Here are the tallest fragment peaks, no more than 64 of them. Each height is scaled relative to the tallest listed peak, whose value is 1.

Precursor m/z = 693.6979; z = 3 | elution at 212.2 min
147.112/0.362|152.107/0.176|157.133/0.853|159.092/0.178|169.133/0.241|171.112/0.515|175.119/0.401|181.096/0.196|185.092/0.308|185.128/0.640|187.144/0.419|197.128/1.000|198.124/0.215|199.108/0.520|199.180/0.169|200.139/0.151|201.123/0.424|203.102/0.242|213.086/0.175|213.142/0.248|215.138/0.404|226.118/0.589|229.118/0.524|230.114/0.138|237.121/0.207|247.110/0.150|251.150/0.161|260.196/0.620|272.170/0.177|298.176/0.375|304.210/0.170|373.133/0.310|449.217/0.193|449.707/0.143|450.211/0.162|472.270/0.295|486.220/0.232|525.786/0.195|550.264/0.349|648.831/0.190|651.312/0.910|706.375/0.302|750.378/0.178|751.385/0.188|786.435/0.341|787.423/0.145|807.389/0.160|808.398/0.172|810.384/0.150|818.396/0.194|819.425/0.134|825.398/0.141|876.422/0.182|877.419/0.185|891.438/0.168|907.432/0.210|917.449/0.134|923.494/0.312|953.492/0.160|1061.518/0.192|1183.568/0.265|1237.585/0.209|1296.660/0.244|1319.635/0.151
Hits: {"ALIDEQILC[Carboxymethyl]VHGGLSPDIK": "near certain, 99%"}
Formula: C91H151N23O30S
Theoretical neutral mass: 2078.0718 Da
Precursor error: +0.0 ppm
Bond coverage: 9 of 18
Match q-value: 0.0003
Neutral mass: 2078.072 Da
Termini: one end was not made by the enzyme
Stretches of unproven order: A1-L2, D4-I7, C9-V10, G12-S15, P16-D17
Peak labels: 147.112 [y1], 157.133 [a2], 185.128 [b2], 260.196 [y2], 298.176 [internal-LSP], 373.133 [internal-DEQ], 472.270 [y4], 486.220 [internal-IDEQ], 648.831 [y12^2], 786.435 [y8], 891.438 [y16^2], 923.494 [y9], 1183.568 [y11], 1296.660 [y12]

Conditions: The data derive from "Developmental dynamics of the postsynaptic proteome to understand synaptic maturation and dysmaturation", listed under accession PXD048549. The study's record names Callithrix jacchus and Mus musculus. The sample: health: normal; time: adult; extract: postsynaptic density fraction. Protease used: trypsin. Data were collected with HCD fragmentation on Q Exactive HF-X.